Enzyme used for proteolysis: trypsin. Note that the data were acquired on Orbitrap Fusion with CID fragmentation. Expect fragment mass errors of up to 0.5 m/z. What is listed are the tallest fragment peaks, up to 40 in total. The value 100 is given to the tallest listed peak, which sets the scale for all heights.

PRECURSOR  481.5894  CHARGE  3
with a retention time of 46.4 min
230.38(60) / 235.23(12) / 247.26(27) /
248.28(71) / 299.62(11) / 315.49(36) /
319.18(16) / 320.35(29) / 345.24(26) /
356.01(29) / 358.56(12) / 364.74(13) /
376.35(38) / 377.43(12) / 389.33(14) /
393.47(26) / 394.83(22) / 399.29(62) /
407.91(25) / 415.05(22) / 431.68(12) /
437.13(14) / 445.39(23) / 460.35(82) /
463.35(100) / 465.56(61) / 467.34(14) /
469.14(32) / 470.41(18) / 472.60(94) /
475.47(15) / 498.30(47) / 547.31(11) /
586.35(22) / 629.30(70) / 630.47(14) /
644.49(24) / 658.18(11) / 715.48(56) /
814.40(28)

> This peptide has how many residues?
A total of 11 residues.

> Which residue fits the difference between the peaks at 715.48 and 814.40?
The interval measures 98.92 and matches valine (V), residue mass 99.07.

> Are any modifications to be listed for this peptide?
Yes, specifically a TMT 6/10/11-plex tag on the N-terminus.

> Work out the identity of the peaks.
399.29: y3 +SHR, 498.30: y4 +V, 629.30: y5 +M, 315.49: y5^2+, 364.74: y6^2+ +V, 393.47: y7^2+ +G, 658.18: b4, 715.48: b5 +G, 358.56: b5^2+, 814.40: b6 +V, 407.91: b6^2+, 630.47: y5 13C

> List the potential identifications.
[TMT6plex]-ANGWGVMVSHR, 0.99